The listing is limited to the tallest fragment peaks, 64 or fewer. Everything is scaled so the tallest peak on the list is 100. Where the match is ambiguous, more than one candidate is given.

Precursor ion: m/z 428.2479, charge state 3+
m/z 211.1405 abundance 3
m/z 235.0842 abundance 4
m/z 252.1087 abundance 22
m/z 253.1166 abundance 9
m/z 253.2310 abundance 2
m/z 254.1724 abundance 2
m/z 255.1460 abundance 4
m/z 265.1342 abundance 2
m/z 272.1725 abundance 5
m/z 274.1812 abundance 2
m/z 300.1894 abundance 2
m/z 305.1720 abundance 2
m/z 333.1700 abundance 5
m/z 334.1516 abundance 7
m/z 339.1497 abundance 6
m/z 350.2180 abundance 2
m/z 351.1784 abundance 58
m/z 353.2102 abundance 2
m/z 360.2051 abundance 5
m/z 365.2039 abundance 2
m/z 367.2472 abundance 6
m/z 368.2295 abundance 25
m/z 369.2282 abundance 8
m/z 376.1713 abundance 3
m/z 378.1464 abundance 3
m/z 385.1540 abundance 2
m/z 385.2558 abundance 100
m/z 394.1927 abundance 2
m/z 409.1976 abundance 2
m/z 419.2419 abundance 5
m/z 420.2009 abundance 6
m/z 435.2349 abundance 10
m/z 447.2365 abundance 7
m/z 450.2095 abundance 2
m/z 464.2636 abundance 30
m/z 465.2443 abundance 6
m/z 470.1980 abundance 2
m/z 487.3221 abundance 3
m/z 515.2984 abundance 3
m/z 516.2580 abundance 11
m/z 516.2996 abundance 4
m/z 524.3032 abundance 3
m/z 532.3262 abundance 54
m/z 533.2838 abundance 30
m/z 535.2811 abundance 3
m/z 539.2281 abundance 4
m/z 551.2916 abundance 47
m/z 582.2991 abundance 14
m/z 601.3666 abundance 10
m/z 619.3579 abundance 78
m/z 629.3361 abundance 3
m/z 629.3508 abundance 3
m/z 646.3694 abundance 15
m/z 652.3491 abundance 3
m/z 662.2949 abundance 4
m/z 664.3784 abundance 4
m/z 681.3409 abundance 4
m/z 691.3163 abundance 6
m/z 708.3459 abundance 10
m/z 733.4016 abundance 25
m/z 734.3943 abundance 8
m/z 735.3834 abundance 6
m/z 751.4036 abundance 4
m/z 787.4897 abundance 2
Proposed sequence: NHVLSLSFPIR (very high, 99%)
PTMs: none
Intensity explained: 74%
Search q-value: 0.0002
Termini: one end was not made by the enzyme
Fragment assignments:
m/z 211.1405 abundance 3 label none
m/z 235.0842 abundance 4 label b2-NH3+
m/z 252.1087 abundance 22 label b2+
m/z 253.1166 abundance 9 label none
m/z 253.2310 abundance 2 label none
m/z 254.1724 abundance 2 label none
m/z 255.1460 abundance 4 label none
m/z 265.1342 abundance 2 label none
m/z 272.1725 abundance 5 label none
m/z 274.1812 abundance 2 label none
m/z 300.1894 abundance 2 label internal VLS
m/z 305.1720 abundance 2 label none
m/z 333.1700 abundance 5 label b3-H2O+
m/z 334.1516 abundance 7 label b3-NH3+
m/z 339.1497 abundance 6 label none
m/z 350.2180 abundance 2 label internal HVL
m/z 351.1784 abundance 58 label b3+
m/z 353.2102 abundance 2 label none
m/z 360.2051 abundance 5 label none
m/z 365.2039 abundance 2 label none
m/z 367.2472 abundance 6 label y3-H2O+
m/z 368.2295 abundance 25 label y3-NH3+
m/z 369.2282 abundance 8 label none
m/z 376.1713 abundance 3 label none
m/z 378.1464 abundance 3 label none
m/z 385.1540 abundance 2 label none
m/z 385.2558 abundance 100 label y3+
m/z 394.1927 abundance 2 label none
m/z 409.1976 abundance 2 label none
m/z 419.2419 abundance 5 label none
m/z 420.2009 abundance 6 label none
m/z 435.2349 abundance 10 label none
m/z 447.2365 abundance 7 label b4-NH3+
m/z 450.2095 abundance 2 label none
m/z 464.2636 abundance 30 label b4+
m/z 465.2443 abundance 6 label none
m/z 470.1980 abundance 2 label none
m/z 487.3221 abundance 3 label none
m/z 515.2984 abundance 3 label y4-NH3+
m/z 516.2580 abundance 11 label none
m/z 516.2996 abundance 4 label none
m/z 524.3032 abundance 3 label none
m/z 532.3262 abundance 54 label y4+
m/z 533.2838 abundance 30 label b5-H2O+
m/z 535.2811 abundance 3 label none
m/z 539.2281 abundance 4 label none
m/z 551.2916 abundance 47 label b5+
m/z 582.2991 abundance 14 label none
m/z 601.3666 abundance 10 label none
m/z 619.3579 abundance 78 label y5+
m/z 629.3361 abundance 3 label none
m/z 629.3508 abundance 3 label none
m/z 646.3694 abundance 15 label b6-H2O+
m/z 652.3491 abundance 3 label none
m/z 662.2949 abundance 4 label none
m/z 664.3784 abundance 4 label b6+
m/z 681.3409 abundance 4 label none
m/z 691.3163 abundance 6 label none
m/z 708.3459 abundance 10 label none
m/z 733.4016 abundance 25 label b7-H2O+
m/z 734.3943 abundance 8 label b7-NH3+
m/z 735.3834 abundance 6 label none
m/z 751.4036 abundance 4 label b7+
m/z 787.4897 abundance 2 label none

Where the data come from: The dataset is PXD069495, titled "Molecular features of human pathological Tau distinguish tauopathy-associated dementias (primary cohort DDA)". Origin (species): Homo sapiens. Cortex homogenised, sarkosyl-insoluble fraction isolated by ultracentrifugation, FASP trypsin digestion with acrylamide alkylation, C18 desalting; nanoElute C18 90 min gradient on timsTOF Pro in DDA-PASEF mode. Sample details: material: cerebral cortex; clinical group: chronic traumatic encephalopathy; extract: sarkosyl-insoluble fraction. Proteolytic enzyme: trypsin. Measured on timsTOF Pro.